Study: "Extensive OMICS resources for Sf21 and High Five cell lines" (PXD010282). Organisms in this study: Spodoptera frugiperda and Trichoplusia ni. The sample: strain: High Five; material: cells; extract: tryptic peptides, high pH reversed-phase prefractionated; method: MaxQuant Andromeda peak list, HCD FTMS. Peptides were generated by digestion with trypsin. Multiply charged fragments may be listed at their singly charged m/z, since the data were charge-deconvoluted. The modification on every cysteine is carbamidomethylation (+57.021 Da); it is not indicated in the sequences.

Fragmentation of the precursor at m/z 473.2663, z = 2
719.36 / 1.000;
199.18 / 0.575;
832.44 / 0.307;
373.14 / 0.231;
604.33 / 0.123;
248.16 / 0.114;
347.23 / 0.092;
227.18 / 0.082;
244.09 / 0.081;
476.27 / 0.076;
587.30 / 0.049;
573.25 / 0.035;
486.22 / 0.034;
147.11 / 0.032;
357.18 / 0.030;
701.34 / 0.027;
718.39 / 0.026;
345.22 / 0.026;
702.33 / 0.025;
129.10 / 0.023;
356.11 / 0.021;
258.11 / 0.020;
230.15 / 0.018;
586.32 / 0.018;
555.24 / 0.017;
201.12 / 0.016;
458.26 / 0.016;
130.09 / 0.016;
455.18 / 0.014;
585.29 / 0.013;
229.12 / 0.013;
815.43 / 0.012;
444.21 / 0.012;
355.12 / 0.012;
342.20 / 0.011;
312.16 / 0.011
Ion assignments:
147.11,y1 +K
248.16,y2 +T
347.23,y3 +V
476.27,y4 +E
604.33,y5 +Q
719.36,y6 +D
832.44,y7 +I
227.18,b2 +LI
342.20,b3 +D
129.10,y1-H2O
130.09,y1-NH3
230.15,y2-H2O
458.26,y4-H2O
586.32,y5-H2O
587.30,y5-NH3
701.34,y6-H2O
702.33,y6-NH3
199.18,a2
201.12,VT internal
229.12,ID internal
244.09,DQ internal
258.11,QE internal
355.12,DQE-H2O internal
357.18,IDQ internal
373.14,DQE internal
486.22,IDQE internal
Candidate: LIDQEVTK
Conf.: 0.99
Modifications: none
Calculated monoisotopic mass: 944.5179 Da
Share of listed intensity explained: 94%
Backbone bonds with an ion: 7 of 7
Protein match: KH domain-containing, RNA-binding, signal transduction-associated protein 2-like (LOC113494380, A0A7E5VJN4)
Protein's organism: Trichoplusia ni
Neutral mass: 944.518 Da
Order not shown by the fragments: none